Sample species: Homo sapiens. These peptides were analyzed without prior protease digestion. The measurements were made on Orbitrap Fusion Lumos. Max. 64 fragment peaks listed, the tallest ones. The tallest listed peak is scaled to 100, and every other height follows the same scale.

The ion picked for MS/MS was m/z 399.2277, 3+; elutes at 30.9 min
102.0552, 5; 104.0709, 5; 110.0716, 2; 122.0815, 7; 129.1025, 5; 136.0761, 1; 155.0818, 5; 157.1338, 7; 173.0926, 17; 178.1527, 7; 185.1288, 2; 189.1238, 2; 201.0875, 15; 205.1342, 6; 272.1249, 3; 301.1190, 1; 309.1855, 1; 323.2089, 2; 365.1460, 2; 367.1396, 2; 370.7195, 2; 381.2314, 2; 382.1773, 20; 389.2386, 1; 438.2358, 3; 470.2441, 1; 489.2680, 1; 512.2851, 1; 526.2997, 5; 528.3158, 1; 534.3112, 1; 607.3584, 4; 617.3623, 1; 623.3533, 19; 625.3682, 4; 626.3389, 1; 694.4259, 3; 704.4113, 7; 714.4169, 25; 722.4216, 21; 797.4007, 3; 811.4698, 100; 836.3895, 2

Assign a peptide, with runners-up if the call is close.
AEALPPKDGKVA (0.99)

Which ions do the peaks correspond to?
E immonium 102.0552
int AL-CO 157.1338
a2 173.0926
int AL 185.1288
y2 189.1238
b2 201.0875
b3 272.1249
y6++ 309.1855
int PPK 323.2089
int PPKD 438.2358
y5 489.2680
int PKDGK 526.2997
y6 617.3623
int PPKDGK 623.3533
int PKDGKV 625.3682
y7 714.4169
y8 811.4698

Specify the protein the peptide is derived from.
Polyamine-transporting ATPase 13A3 (ATP13A3, Q9H7F0), residues 774 to 785.

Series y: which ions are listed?
y2, y5, y6, y7 and y8.

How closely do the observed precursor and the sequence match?
m/z calculated: 399.2276. Resulting error: +0.4 ppm.